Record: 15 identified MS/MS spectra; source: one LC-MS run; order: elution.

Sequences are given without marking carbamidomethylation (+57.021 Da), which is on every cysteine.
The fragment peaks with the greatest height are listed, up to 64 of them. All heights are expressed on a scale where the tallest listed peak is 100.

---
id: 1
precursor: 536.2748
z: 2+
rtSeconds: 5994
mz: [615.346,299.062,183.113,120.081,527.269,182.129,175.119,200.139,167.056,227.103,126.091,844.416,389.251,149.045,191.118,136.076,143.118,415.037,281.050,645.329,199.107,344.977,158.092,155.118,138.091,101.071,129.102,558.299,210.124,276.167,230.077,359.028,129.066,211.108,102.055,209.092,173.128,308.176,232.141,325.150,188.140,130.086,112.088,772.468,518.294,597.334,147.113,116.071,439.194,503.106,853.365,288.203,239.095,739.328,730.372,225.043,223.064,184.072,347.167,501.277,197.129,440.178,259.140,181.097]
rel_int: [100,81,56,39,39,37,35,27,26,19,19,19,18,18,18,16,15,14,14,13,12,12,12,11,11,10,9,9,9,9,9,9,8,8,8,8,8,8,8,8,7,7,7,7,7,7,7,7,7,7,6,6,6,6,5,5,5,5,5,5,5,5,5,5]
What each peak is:
ion	m/z
y1 +R	175.119
y2 +T	276.167
y3 +L	389.251
y4 +E	518.294
y5 +P	615.346
y5^2+	308.176
y6 +D	730.372
y7 +N	844.416
y1-17	158.092
y2-17	259.140
y5-18	597.334
b2-18	210.124
b2-17	211.108
b3-17	325.150
b4-18	439.194
b4-17	440.178
a1	101.071
a2	200.139
precursor-18^2+	527.269
immonium E	102.055
immonium R-17	112.088
Proposed sequence: QVNDPELTR, probability 99%

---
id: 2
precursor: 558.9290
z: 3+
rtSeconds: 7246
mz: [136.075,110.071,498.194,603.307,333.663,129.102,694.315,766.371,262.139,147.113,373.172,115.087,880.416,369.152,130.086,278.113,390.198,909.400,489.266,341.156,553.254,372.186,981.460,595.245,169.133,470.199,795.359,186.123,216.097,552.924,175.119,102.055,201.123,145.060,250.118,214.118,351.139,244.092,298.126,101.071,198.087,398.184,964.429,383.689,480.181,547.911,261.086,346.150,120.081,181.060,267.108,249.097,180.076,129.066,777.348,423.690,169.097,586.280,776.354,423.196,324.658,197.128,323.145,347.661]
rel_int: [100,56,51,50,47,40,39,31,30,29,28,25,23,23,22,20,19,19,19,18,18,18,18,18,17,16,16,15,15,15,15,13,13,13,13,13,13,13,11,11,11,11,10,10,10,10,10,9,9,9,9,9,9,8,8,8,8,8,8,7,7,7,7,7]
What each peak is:
ion	m/z
y1 +K	147.113
y2 +D	262.139
y3 +Q	390.198
y4 +V	489.266
y5 +N	603.307
y6 +Y	766.371
y6^2+	383.689
y7 +N	880.416
y8 +T	981.460
b2 +SG	145.060
b4 +SH	369.152
b5 +E	498.194
b6 +P	595.245
b6^2+	298.126
b7 +V	694.315
b7^2+	347.661
b8 +T	795.359
b8^2+	398.184
b9 +N	909.400
y1-18	129.102
y1-17	130.086
y3-18	372.186
y3-17	373.172
y5-17	586.280
y8-17	964.429
b4-18	351.139
b5-18	480.181
b8-18	777.348
a4	341.156
a5	470.199
precursor-18^3+	552.924
precursor-17^3+	553.254
internal-PV-28	169.133
internal-NV-28	186.123
internal-PV	197.128
internal-TN-18	198.087
internal-VT	201.123
internal-NV	214.118
internal-TN	216.097
internal-QD	244.092
internal-HE-18	249.097
internal-NY-28	250.118
internal-HE	267.108
internal-NY	278.113
immonium Q	101.071
immonium E	102.055
immonium H	110.071
immonium Y	136.075
Proposed sequence: SGSHEPVTNYNVQDK, probability 99%

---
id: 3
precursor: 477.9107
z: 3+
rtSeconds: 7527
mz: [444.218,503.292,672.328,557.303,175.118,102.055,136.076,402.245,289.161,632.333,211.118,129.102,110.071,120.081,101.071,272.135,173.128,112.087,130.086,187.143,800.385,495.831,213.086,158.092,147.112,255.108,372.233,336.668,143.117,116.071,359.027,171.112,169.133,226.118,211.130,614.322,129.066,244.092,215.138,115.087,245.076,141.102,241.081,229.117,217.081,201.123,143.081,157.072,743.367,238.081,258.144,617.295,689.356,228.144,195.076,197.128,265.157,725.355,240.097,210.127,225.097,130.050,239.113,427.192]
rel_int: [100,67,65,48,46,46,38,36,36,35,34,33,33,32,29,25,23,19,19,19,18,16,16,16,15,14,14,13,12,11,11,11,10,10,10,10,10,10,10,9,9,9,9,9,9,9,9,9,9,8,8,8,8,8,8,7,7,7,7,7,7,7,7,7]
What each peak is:
ion	m/z
y1 +R	175.118
y2 +N	289.161
y3 +L	402.245
y4 +T	503.292
y5 +E	632.333
b2 +AR	228.144
b4 +TD	444.218
b5 +L	557.303
b6 +D	672.328
b6^2+	336.668
b7 +Q	800.385
y1-17	158.092
y2-17	272.135
y5-18	614.322
y6-17	743.367
b2-17	211.118
b4-17	427.192
internal-TL-28	187.143
internal-TL-18	197.128
internal-DL-28	201.123
internal-TL	215.138
internal-TD	217.081
internal-DL	229.117
internal-DQ	244.092
immonium Q	101.071
immonium E	102.055
immonium R-17	112.087
Proposed sequence: ARTDLDQETLNR, probability 99%

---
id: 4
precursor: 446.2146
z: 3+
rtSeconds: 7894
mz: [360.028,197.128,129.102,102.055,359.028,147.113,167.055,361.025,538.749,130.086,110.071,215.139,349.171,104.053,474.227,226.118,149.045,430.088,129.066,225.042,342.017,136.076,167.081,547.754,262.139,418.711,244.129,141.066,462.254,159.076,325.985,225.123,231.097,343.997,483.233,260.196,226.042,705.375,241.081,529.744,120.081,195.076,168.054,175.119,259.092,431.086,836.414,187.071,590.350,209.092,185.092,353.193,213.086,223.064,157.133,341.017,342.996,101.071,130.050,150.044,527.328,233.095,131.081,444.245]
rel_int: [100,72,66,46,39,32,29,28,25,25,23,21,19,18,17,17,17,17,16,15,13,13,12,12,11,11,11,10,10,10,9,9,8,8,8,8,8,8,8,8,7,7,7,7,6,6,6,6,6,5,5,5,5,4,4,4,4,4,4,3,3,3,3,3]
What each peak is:
ion	m/z
y1 +K	147.113
y2 +D	262.139
y3 +S	349.171
y4 +L	462.254
y5 +K	590.350
y6 +D	705.375
y6^2+	353.193
y7 +M	836.414
y7^2+	418.711
y8^2+ +E	483.233
y9^2+ +E	547.754
y1-18	129.102
y1-17	130.086
y2-18	244.129
y4-18	444.245
y8-18^2+	474.227
y9-18^2+	538.749
b2-18	225.123
b9-17^2+	529.744
a1	102.055
a2	215.139
immonium M	104.053
Proposed sequence: ELEEMDKLSDK, probability 99%

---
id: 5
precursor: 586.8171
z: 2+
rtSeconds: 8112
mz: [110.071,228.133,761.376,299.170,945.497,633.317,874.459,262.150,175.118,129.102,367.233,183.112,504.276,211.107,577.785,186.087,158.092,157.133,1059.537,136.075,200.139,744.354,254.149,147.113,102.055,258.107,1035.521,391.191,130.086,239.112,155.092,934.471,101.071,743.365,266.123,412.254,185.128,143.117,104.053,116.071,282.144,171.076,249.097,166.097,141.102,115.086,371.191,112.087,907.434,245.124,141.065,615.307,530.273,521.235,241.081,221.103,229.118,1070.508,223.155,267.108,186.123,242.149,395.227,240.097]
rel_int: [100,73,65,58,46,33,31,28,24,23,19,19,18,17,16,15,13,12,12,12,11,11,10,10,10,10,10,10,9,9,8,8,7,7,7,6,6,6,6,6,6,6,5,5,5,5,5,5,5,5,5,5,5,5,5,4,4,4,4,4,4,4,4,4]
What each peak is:
ion	m/z
y1 +R	175.118
y2 +S	262.150
y3 +E	391.191
y4 +L	504.276
y5 +E	633.317
y6 +Q	761.376
y7 +L	874.459
y8 +A	945.497
y9 +N	1059.537
y9^2+	530.273
b2 +LN	228.133
b3 +A	299.170
b4 +L	412.254
y1-17	158.092
y2-17	245.124
y5-18	615.307
y6-18	743.365
y6-17	744.354
b2-17	211.107
b3-17	282.144
b4-17	395.227
a2	200.139
internal-AL-28	157.133
internal-AL	185.128
internal-NA	186.087
internal-QE-18	240.097
internal-LQ	242.149
internal-QE	258.107
internal-LQE	371.191
immonium Q	101.071
immonium E	102.055
immonium R-17	112.087
Proposed sequence: LNALQELESR, probability 99%

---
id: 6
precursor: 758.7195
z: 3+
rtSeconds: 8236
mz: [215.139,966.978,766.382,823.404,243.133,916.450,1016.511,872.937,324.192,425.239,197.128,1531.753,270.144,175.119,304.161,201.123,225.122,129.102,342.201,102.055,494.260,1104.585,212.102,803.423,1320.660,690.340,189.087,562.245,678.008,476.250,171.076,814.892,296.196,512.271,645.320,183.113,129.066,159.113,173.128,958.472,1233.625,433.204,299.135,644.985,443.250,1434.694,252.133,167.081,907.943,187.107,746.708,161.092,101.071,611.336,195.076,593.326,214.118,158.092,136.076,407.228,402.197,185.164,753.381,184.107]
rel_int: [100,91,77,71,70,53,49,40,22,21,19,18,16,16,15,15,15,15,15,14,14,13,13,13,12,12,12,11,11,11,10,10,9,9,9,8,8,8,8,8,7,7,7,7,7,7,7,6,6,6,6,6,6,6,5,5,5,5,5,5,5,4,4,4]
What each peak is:
ion	m/z
y1 +R	175.119
y2 +E	304.161
y3 +E	433.204
y4 +E	562.245
y5 +K	690.340
y6 +L	803.423
y9 +STL	1104.585
y10 +E	1233.625
y11 +S	1320.660
y12 +N	1434.694
y13 +P	1531.753
y13^2+	766.382
y14^2+ +N	823.404
y15^2+ +V	872.937
y16^2+ +S	916.450
y17^2+ +T	966.978
y17^3+	644.985
y18^2+ +V	1016.511
y18^3+	678.008
b2 +EI	243.133
b3 +V	342.201
b4 +T	443.250
y1-17	158.092
y14-17^2+	814.892
y16-17^2+	907.943
y17-17^2+	958.472
b2-18	225.122
b3-18	324.192
b4-18	425.239
b5-18	512.271
b6-18	611.336
a1	102.055
a2	215.139
internal-SV-28	159.113
internal-TS-28	161.092
internal-TS-18	171.076
internal-VT-28	173.128
internal-VT-18	183.113
internal-NP-28	184.107
internal-SV	187.107
internal-TS	189.087
internal-VT	201.123
internal-NP	212.102
internal-VN	214.118
internal-PNS	299.135
internal-TSVN	402.197
y17^3+ M+1	645.320
Proposed sequence: EIVTSVNPNSESTLLKEEER, probability 99%

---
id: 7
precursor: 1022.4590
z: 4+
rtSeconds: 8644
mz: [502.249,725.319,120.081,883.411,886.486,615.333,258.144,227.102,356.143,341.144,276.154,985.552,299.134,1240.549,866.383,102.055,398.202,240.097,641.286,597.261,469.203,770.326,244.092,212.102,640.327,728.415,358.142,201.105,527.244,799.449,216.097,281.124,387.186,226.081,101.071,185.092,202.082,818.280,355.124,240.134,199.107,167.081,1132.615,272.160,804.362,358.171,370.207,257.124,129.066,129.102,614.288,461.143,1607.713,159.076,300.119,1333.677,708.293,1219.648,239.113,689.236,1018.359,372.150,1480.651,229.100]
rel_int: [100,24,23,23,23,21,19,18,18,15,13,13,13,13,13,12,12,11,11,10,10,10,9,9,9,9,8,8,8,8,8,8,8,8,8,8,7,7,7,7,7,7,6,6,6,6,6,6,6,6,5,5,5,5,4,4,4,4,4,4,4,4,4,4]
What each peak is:
ion	m/z
y2 +EK	276.154
y4 +PE	502.249
y5 +L	615.333
y6 +L	728.415
y7 +A	799.449
y8 +S	886.486
y9 +V	985.552
y10 +F	1132.615
y11 +S	1219.648
y12 +N	1333.677
y22^2+	1240.549
b2 +NE	244.092
b3 +P	341.144
b6 +SNV	641.286
b7 +E	770.326
b8 +L	883.411
b14	1607.713
y1-18	129.102
y2-18	258.144
y3-18	387.186
b2-18	226.081
b8-17	866.383
a2	216.097
internal-SA	159.076
internal-PS-18	167.081
internal-PS	185.092
internal-EP-28	199.107
internal-PM-28	201.105
internal-SN	202.082
internal-PN	212.102
internal-EP	227.102
internal-PM	229.100
internal-QQ	257.124
internal-SAL	272.160
internal-PSN-18	281.124
internal-PSN	299.134
internal-PEE	356.143
internal-PME	358.142
internal-NEQ	372.150
internal-PSNV	398.202
internal-ECGN	461.143
internal-PNEQ	469.203
internal-PSNVE	527.244
internal-PNEQQ	597.261
internal-PSNVEL	640.327
internal-PMECGN	689.236
internal-PNEQQQ	725.319
immonium Q	101.071
immonium E	102.055
immonium F	120.081
Proposed sequence: NEPSNVELPNEQQQPMECGNEAEENSFVSALLPEEK, probability 90%

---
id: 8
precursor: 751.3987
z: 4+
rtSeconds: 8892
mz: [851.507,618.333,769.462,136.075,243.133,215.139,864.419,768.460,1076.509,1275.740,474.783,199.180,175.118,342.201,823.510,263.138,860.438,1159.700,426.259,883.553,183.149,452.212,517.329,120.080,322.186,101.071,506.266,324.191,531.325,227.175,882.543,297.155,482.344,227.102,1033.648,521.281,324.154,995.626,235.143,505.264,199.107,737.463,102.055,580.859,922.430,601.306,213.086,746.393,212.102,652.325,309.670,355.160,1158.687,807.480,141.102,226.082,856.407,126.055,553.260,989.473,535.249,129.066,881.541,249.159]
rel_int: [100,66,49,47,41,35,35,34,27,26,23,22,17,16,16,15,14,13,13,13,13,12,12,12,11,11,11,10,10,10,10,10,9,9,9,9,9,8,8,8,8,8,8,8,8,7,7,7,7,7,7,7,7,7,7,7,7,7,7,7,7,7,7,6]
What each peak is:
ion	m/z
y1 +R	175.118
y2 +F	322.186
y4 +AQ	521.281
y5 +P	618.333
y5^2+	309.670
y6 +Q	746.393
y7 +N	860.438
y8 +E	989.473
y9 +S	1076.509
y15^2+	864.419
b2 +LI	227.175
b4 +VR	482.344
b7 +PAS	737.463
b8 +N	851.507
b8^2+	426.259
b9^2+ +P	474.783
b10^2+ +L	531.325
b11^2+ +V	580.859
b12 +D	1275.740
y5-17	601.306
a2	199.180
a8	823.510
internal-PE-28	199.107
internal-NP	212.102
internal-DP	213.086
internal-PE	227.102
internal-QPA	297.155
internal-PPE	324.154
internal-PEQ	355.160
internal-PPEQ	452.212
internal-PPEQT	553.260
internal-PPEQTV	652.325
immonium Q	101.071
immonium E	102.055
immonium F	120.080
Proposed sequence: LIVRPASNPLVDPPEQTVSENQPAQFR, probability 99%
Another precursor seems to contribute: EIVYIIPPNTVLK, 2+, precursor 749.95. Ions: b2 243.133, b3 342.201, b4 505.264, y7 768.460, y8 881.541

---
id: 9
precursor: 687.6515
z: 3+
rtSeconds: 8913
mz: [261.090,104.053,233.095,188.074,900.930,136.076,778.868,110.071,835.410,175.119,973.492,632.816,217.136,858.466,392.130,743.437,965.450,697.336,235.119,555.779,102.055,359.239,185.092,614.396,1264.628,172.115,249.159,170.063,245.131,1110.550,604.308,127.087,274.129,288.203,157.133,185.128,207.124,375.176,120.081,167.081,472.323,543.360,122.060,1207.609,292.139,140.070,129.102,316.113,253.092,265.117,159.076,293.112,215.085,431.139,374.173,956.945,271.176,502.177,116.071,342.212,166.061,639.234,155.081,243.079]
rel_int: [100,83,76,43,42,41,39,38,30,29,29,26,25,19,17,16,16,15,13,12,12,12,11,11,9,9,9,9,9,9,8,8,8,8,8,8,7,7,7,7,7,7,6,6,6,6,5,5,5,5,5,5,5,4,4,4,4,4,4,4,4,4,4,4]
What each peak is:
ion	m/z
y1 +R	175.119
y2 +I	288.203
y3 +A	359.239
y4 +I	472.323
y5 +A	543.360
y6 +A	614.396
y7 +E	743.437
y8 +D	858.466
y9 +D	973.492
y10 +H	1110.550
y10^2+	555.779
y11 +P	1207.609
y11^2+	604.308
y12 +G	1264.628
y12^2+	632.816
y13^2+ +E	697.336
y14^2+ +Y	778.868
y15^2+ +L	835.410
y16^2+ +M	900.930
y17^2+ +E	965.450
b2 +ME	261.090
b3 +M	392.130
y2-17	271.176
y3-17	342.212
y17-17^2+	956.945
b2-18	243.079
a2	233.095
internal-GP-28	127.087
internal-GP	155.081
internal-AI-28	157.133
internal-AI	185.128
internal-PH-28	207.124
internal-ML-28	217.136
internal-PH	235.119
internal-ML	245.131
internal-HD	253.092
internal-YE-28	265.117
internal-GPH	292.139
internal-YE	293.112
internal-DEA	316.113
internal-EML	374.173
internal-DDEA	431.139
immonium E	102.055
immonium M	104.053
immonium H	110.071
immonium Y	136.076
Proposed sequence: MEMLYEGPHDDEAAIAIR, probability 99%

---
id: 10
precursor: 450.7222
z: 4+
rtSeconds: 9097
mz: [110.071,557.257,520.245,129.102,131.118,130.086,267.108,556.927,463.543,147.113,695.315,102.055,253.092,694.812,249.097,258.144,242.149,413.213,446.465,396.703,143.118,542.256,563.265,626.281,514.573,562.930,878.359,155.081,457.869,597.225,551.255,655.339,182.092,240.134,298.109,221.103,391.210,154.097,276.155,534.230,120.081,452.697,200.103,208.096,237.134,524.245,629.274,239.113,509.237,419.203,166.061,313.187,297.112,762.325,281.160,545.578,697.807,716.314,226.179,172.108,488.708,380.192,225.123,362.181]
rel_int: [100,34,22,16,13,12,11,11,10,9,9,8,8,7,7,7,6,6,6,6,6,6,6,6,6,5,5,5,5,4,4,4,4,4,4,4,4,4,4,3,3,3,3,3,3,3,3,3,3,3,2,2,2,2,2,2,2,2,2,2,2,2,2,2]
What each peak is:
ion	m/z
y1 +K	147.113
y2 +E	276.155
y3 +H	413.213
y4 +E	542.256
y5 +L	655.339
y6^2+ +H	396.703
y10^2+	626.281
y11^2+ +H	694.812
y11^3+	463.543
y13^3+ +AV	520.245
y14^3+ +Q	562.930
b2 +LQ	242.149
b3 +A	313.187
y1-18	129.102
y1-17	130.086
y2-18	258.144
y4-18	524.245
b2-17	225.123
precursor-17^4+	446.465
internal-QA-28	172.108
internal-QA	200.103
internal-VH	237.134
internal-EH-28	239.113
internal-EH-18	249.097
internal-HD	253.092
internal-EH	267.108
internal-HLE-18	362.181
internal-HLE	380.192
internal-LEHE	509.237
immonium E	102.055
immonium H	110.071
y14^3+ M+1	563.265
y11^2+ M+1	695.315
Proposed sequence: LQAVHDETNHLEHEK, probability 99%

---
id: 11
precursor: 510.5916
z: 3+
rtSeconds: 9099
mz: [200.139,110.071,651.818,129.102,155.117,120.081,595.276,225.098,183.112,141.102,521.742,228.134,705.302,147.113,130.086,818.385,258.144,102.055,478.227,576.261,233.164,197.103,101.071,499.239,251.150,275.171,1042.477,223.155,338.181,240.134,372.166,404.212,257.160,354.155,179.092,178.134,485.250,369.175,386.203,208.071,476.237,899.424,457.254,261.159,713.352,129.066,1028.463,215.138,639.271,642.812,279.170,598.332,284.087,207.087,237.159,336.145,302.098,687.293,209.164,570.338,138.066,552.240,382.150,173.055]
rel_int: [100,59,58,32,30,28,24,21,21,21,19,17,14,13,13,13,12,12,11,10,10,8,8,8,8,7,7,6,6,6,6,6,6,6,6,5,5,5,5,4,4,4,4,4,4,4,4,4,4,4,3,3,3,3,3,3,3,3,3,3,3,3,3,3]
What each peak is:
ion	m/z
y1 +K	147.113
y2 +Q	275.171
y3 +E	404.212
y5 +GD	576.261
y6 +E	705.302
y7 +L	818.385
y8^2+ +H	478.227
y9 +S	1042.477
y9^2+	521.742
y10^2+ +F	595.276
y11^2+ +L	651.818
b2 +NI	228.134
y1-18	129.102
y1-17	130.086
y2-18	257.160
y2-17	258.144
y3-18	386.203
y6-18	687.293
y11-18^2+	642.812
a2	200.139
internal-GD	173.055
internal-SH-28	197.103
internal-SH-18	207.087
internal-HL-28	223.155
internal-SH	225.098
internal-LF-28	233.164
internal-HL	251.150
internal-LF	261.159
internal-EGD-18	284.087
internal-EGD	302.098
internal-SHL	338.181
internal-FSH-18	354.155
internal-FSH	372.166
internal-LFSH	485.250
immonium Q	101.071
immonium E	102.055
immonium H	110.071
immonium F	120.081
Proposed sequence: NILFSHLEGDEQK, probability 99%

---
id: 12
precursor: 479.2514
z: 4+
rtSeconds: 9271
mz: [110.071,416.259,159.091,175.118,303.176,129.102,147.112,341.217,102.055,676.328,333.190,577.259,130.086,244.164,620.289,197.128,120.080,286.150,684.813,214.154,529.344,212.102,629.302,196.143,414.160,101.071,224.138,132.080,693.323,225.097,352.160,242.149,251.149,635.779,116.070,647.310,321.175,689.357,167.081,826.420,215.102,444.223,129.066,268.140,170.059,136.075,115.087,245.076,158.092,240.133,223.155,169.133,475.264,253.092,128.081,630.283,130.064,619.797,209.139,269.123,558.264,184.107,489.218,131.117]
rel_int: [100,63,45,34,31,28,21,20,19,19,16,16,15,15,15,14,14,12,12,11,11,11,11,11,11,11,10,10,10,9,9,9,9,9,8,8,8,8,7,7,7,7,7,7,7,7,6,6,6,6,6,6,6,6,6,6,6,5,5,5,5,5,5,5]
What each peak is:
ion	m/z
y1 +R	175.118
y2 +Q	303.176
y3 +L	416.259
y4 +I	529.344
b2 +QL	242.149
b12^2+	693.323
y1-17	158.092
y2-17	286.150
b2-18	224.138
b4-17	475.264
b6-17	689.357
b7-17	826.420
b11-18^2+	619.797
b11-17^2+	620.289
b12-17^2+	684.813
a1	101.071
a2	214.154
internal-PN-28	184.107
internal-PN	212.102
internal-VD	215.102
internal-LH-28	223.155
internal-DH-28	225.097
internal-DE	245.076
internal-LH	251.149
internal-DH	253.092
internal-HVD	352.160
internal-PNSD	414.160
internal-HVDH	489.218
immonium E	102.055
immonium H	110.071
Proposed sequence: QLLHVDHPNSDEILQR, probability 90%

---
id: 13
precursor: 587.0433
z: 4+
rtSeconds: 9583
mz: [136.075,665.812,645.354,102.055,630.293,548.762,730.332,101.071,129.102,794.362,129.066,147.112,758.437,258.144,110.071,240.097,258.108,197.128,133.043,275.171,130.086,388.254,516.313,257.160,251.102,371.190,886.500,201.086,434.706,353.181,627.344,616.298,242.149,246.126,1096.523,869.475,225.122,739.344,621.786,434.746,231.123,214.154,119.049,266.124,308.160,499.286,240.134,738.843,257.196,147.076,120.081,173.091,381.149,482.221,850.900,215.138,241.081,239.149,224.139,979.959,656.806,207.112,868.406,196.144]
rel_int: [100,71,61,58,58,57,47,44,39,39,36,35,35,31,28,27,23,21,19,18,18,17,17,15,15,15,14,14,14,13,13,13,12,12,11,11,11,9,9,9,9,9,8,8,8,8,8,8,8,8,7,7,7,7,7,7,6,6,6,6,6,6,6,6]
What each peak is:
ion	m/z
y1 +K	147.112
y2 +Q	275.171
y3 +L	388.254
y4 +Q	516.313
y5 +E	645.354
y6 +I	758.437
y7 +Q	886.500
b2 +KK	257.196
b2^2+	129.102
b7	868.406
b7^2+	434.706
b9 +LD	1096.523
b9^2+	548.762
b10^2+ +Y	630.293
b11^2+ +A	665.812
b12^2+ +E	730.332
b13^2+ +Q	794.362
b14^2+ +I	850.900
y1-17	130.086
y2-18	257.160
y2-17	258.144
y4-17	499.286
y5-18	627.344
y7-17	869.475
y7-18^2+	434.746
b10-17^2+	621.786
b11-18^2+	656.806
internal-AE-28	173.091
internal-AE	201.086
internal-QI-28	214.154
internal-EQ-18	240.097
internal-QI	242.149
internal-EQ	258.108
internal-HQ	266.124
internal-EQI-18	353.181
internal-EQI	371.190
internal-HQD	381.149
immonium Q	101.071
immonium E	102.055
immonium H	110.071
immonium C(cam)	133.043
immonium Y	136.075
Proposed sequence: KKHQDACLDYAEQIEQLQK, probability 99%

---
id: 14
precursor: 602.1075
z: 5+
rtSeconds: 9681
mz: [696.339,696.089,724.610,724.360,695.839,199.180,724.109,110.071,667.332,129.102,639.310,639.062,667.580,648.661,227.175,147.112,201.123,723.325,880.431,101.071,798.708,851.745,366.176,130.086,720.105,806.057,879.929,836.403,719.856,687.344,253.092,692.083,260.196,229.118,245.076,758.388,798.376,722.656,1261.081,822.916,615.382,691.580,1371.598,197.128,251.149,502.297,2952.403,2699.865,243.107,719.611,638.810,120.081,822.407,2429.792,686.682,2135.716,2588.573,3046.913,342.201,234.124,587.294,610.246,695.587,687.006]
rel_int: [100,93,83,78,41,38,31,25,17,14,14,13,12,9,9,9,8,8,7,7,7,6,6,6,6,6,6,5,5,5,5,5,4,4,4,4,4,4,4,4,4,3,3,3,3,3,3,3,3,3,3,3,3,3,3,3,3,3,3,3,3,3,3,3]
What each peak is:
ion	m/z
y1 +K	147.112
y2 +L	260.196
y4 +NQ	502.297
y5 +I	615.382
y13^2+	758.388
y14^2+ +Q	822.407
y15^2+ +D	879.929
y17^3+ +GK	648.661
y18^3+ +N	686.682
b2 +II	227.175
b3 +D	342.201
b7	836.403
y1-18	129.102
y1-17	130.086
a2	199.180
internal-DLH	366.176
immonium Q	101.071
immonium H	110.071
y14^2+ M+1	822.916
y15^2+ M+1	880.431
Proposed sequence: IIDLHDEINGKDQDNDRLSAEINQLK, probability 90%

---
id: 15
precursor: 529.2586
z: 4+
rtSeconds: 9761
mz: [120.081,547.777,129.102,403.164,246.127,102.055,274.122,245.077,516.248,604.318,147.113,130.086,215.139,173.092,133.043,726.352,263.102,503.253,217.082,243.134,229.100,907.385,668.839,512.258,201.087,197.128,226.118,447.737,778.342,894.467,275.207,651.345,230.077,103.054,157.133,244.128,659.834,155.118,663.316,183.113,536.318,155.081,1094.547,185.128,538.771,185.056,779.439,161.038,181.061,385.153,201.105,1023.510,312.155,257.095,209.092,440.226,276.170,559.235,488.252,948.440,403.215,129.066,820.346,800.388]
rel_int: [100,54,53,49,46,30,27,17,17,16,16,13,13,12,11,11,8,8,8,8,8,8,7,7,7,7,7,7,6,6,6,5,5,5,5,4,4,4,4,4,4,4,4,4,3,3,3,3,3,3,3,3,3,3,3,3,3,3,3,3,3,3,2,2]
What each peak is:
ion	m/z
y1 +K	147.113
y2 +K	275.207
y4 +NF	536.318
y5 +D	651.345
y6 +K	779.439
y7 +D	894.467
y7^2+	447.737
y8 +E	1023.510
y8^2+	512.258
y9 +A	1094.547
y9^2+	547.777
y10^2+ +I	604.318
y10^3+	403.215
y11^2+ +E	668.839
y12^2+ +D	726.352
b2 +CL	274.122
b3 +E	403.164
b4 +L	516.248
b5 +F	663.316
b6 +D	778.342
b7 +E	907.385
y1-18	129.102
y1-17	130.086
y8-18^2+	503.253
y9-18^2+	538.771
y11-18^2+	659.834
b3-18	385.153
a1	133.043
a2	246.127
a4	488.252
internal-IA-28	157.133
internal-AE-28	173.092
internal-IA	185.128
internal-AE	201.087
internal-LE-28	215.139
internal-DE-28	217.082
internal-DN	230.077
internal-LE	243.134
internal-DK	244.128
internal-DE	245.077
internal-FD	263.102
internal-FK	276.170
immonium E	102.055
immonium F	120.081
Proposed sequence: CLELFDEIAEDKDNFKK, probability 99%

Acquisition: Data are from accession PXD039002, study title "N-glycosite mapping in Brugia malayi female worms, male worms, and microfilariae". The sample comes from Brugia malayi. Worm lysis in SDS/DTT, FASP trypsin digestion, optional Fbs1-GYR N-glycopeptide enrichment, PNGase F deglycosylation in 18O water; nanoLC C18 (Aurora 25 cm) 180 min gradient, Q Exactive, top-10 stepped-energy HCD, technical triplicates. Sample conditions: material: whole worms; time: adult male; treatment: PNGase F deglycosylation in 18O water; extract: total tryptic peptides (no enrichment). The enzyme used for digestion was trypsin. Note that the instrument was Q Exactive.